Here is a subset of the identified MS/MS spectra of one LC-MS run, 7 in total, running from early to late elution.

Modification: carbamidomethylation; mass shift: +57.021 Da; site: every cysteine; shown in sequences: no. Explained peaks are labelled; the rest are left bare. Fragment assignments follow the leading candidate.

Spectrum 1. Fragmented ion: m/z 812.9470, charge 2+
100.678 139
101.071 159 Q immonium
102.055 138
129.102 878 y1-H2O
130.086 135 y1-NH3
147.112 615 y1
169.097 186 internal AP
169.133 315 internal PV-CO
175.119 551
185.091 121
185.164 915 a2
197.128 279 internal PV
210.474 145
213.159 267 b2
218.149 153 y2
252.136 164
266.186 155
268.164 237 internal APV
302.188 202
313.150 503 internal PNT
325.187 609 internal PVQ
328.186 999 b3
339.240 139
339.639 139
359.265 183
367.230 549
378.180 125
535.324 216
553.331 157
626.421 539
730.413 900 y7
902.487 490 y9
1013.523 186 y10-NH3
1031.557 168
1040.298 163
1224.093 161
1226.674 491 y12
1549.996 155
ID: VIDAPVQTAPNTTVAK (very likely)
Taxon: Phaeodactylum tricornutum

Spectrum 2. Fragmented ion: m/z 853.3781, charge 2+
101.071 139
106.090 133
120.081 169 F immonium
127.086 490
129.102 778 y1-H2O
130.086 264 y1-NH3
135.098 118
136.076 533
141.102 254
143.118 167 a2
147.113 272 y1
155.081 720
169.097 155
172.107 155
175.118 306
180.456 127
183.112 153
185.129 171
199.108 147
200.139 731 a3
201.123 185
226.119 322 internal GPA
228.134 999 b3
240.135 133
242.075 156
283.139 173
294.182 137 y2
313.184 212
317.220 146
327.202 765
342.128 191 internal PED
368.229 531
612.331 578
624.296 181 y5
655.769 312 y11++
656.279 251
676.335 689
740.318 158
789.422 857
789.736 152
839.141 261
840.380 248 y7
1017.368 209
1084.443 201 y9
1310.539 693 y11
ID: GLGPAPEDESESNEFK (very likely)
Taxon: Phaeodactylum tricornutum

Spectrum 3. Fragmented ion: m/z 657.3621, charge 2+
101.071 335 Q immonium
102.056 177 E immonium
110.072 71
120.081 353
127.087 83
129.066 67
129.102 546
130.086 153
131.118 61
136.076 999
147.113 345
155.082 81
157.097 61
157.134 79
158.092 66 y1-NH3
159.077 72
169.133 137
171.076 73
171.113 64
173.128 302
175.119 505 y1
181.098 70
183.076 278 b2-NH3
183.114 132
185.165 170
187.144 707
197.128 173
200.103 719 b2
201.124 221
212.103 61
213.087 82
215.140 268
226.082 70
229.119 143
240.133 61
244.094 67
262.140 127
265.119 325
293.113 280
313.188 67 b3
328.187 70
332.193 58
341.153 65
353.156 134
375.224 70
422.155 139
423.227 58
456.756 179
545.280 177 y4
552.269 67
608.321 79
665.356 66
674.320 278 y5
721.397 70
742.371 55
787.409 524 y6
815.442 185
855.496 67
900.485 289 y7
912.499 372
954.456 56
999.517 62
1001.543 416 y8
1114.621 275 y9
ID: AQLTLLEQQNR (near certain)
Taxon: Phaeodactylum tricornutum

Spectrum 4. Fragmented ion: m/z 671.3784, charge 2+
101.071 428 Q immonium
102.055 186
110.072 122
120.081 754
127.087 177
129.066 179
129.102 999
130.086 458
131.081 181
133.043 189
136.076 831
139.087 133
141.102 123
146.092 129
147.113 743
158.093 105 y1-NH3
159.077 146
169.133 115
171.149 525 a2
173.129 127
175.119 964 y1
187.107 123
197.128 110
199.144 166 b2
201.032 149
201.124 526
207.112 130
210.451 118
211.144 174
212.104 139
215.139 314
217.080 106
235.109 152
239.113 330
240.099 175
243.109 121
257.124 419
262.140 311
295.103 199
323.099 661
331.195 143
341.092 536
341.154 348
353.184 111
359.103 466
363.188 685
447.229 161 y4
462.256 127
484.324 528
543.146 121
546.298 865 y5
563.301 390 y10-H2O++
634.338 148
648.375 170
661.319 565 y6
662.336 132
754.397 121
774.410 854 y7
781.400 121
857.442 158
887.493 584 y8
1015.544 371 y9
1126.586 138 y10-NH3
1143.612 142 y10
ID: VVQQILDVSNAR (near certain)
Taxon: Phaeodactylum tricornutum

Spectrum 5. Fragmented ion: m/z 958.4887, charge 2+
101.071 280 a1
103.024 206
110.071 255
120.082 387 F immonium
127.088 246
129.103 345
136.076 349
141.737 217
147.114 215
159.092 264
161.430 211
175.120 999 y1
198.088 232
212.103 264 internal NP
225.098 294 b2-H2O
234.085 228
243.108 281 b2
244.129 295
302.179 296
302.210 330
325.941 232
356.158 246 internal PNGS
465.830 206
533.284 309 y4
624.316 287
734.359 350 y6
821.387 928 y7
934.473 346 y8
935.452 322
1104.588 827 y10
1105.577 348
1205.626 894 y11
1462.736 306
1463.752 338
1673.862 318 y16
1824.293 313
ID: QNPNGSITGIISNSPNFR (near certain)
Taxon: Phaeodactylum tricornutum

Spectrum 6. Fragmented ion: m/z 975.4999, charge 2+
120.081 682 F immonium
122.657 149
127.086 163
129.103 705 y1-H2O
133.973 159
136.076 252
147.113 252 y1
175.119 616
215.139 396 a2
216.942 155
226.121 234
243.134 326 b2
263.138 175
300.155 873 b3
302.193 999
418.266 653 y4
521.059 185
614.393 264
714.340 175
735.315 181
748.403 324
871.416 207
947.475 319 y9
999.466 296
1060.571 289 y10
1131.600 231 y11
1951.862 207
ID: IEGVSFWALNTDAQALSK (very likely)
Taxon: Phaeodactylum tricornutum

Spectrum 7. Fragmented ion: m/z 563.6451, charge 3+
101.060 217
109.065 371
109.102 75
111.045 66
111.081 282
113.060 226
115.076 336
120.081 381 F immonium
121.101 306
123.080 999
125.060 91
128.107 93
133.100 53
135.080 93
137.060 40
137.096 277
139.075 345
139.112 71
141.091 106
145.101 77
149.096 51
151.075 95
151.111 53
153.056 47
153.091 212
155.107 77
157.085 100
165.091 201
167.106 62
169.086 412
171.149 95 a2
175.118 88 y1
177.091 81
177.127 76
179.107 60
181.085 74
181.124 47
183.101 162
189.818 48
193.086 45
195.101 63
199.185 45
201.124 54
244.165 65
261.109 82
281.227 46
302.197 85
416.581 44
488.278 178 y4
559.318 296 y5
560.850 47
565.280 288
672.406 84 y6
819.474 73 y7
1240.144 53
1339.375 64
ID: VVDEATAALFLAALER (very likely)
Taxon: Phaeodactylum tricornutum

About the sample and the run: Species sampled: Phaeodactylum tricornutum. Enzyme used for proteolysis: trypsin. The peptide ions were fragmented by HCD; the mass spectrometer was Q Exactive HF.